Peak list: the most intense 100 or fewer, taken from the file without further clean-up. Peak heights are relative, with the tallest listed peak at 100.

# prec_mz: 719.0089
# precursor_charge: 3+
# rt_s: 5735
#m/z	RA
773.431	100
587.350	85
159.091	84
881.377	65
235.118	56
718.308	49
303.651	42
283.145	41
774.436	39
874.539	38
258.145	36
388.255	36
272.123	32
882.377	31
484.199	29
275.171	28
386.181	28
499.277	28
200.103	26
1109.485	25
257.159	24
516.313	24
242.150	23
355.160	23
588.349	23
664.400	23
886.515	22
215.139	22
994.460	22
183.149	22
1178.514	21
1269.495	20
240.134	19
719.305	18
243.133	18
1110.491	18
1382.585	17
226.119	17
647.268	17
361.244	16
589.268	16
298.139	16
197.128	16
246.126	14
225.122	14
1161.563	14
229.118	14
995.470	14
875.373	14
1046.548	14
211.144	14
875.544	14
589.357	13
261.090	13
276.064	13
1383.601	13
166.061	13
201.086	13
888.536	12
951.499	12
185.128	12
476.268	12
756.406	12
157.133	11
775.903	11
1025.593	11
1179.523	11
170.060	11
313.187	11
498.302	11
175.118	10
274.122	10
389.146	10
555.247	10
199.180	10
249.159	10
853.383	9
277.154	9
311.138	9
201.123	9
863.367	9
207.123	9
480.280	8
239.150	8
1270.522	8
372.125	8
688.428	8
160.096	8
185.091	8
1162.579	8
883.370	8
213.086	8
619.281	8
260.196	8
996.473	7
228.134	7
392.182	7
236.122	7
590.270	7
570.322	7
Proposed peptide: PHPQEEYLDC(cam)LWAQIQK (confidence 99%)
Chemical formula: C97H143N25O29S | Error: -7.2 ppm | Matched intensity: 61% | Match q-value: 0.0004 | Source protein: Nuclear cap-binding protein subunit 1 (NCBP1, Q09161) | Residues: 222-238 | Neutral mass: 2154.005 Da
What each peak is: [(159.09, "immonium W"), (160.10, "immonium W 13C"), (200.10, "internal AQ"), (201.12, "internal LD-CO"), (207.12, "a2"), (226.12, "internal PQ"), (229.12, "internal LD"), (235.12, "b2"), (236.12, "b2 13C"), (242.15, "internal QI"), (246.13, "internal C(cam)L-CO"), (249.16, "internal YL-CO"), (257.16, "y2-H2O"), (258.15, "y2-NH3"), (274.12, "internal C(cam)L"), (275.17, "y2"), (276.06, "internal DC(cam)"), (277.15, "internal YL"), (313.19, "internal AQI"), (355.16, "internal PQE"), (386.18, "internal WAQ"), (388.26, "y3"), (389.15, "internal LDC(cam)"), (392.18, "internal YLD"), (484.20, "internal PQEE"), (498.30, "y4-H2O"), (516.31, "y4"), (555.25, "b9 2+"), (570.32, "y5-NH3"), (587.35, "y5"), (588.35, "y5 13C"), (589.27, "b5"), (589.36, "y5 13C2"), (590.27, "b5 13C"), (647.27, "internal PQEEY"), (756.41, "y6-NH3"), (773.43, "y6"), (774.44, "y6 13C"), (853.38, "a7"), (863.37, "b7-H2O"), (875.37, "b14-H2O 2+"), (881.38, "b7"), (882.38, "b7 13C"), (886.52, "y7"), (994.46, "b8"), (995.47, "b8 13C"), (996.47, "b8 13C2"), (1046.55, "y8"), (1109.49, "b9"), (1110.49, "b9 13C"), (1161.56, "y9"), (1382.59, "b11")]

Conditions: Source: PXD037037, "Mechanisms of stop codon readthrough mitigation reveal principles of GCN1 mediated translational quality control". Species in the dataset: Caenorhabditis elegans and Homo sapiens. Protein cleavage by trypsin. Acquisition details: instrument Q Exactive HF, fragmentation HCD.